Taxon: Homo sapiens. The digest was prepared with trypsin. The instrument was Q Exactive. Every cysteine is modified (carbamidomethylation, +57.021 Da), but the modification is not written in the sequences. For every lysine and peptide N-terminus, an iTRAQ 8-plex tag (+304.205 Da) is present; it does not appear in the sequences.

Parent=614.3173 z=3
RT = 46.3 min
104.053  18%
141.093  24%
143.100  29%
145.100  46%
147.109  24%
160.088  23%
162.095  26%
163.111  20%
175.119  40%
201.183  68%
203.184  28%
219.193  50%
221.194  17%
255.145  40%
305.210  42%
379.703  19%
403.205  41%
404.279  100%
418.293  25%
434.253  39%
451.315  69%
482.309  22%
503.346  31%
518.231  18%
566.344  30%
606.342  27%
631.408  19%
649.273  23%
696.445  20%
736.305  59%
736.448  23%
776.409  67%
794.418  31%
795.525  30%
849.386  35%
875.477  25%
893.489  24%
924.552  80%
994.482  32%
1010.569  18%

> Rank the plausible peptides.
VSDTSVVLSMDNNR
How sure: 99%

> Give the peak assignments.
M immonium = 104.05 | y1 = 175.12 | y3 = 403.21 | b1 = 404.28 | y4 = 518.23 | b3 = 606.34 | y5 = 649.27 | y6 = 736.31 | b5-H2O = 776.41 | b5 = 794.42 | y7 = 849.39 | b6-H2O = 875.48 | b6 = 893.49

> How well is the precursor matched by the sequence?
Compared with the calculated m/z (614.3174), the error amounts to -0.1 ppm.

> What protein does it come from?
Keratin, type II cytoskeletal 5 (KRT5, P13647), residues 318 to 331; number of other genes with the same peptide: 1.